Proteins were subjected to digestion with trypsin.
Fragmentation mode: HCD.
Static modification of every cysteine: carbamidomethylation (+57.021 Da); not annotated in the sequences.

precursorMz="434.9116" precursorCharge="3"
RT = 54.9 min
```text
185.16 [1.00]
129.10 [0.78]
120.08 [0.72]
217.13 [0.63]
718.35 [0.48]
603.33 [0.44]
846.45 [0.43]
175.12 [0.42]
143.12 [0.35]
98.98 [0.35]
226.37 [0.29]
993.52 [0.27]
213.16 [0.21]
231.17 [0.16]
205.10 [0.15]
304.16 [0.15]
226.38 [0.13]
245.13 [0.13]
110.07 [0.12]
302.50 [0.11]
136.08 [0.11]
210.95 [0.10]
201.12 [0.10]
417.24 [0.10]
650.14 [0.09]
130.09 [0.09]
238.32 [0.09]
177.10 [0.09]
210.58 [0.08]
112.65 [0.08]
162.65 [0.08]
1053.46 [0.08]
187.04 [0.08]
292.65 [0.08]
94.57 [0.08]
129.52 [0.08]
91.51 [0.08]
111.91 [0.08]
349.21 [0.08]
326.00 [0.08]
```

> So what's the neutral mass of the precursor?
The expression (m/z − 1.00728) × 3 evaluates to 1301.713 Da.

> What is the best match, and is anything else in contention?
VLPFKDWIER
Estimated probability: 0.99

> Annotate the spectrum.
{"175.12": "y1", "304.16": "y2", "417.24": "y3", "603.33": "y4", "718.35": "y5", "846.45": "y6", "993.52": "y7", "213.16": "b2", "185.16": "a2", "217.13": "internal PF-28", "245.13": "internal PF", "120.08": "imm(F)"}

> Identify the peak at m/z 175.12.
m/z 175.12 represents y1, namely the last residue (R), charge 1+.

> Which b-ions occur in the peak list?
b2.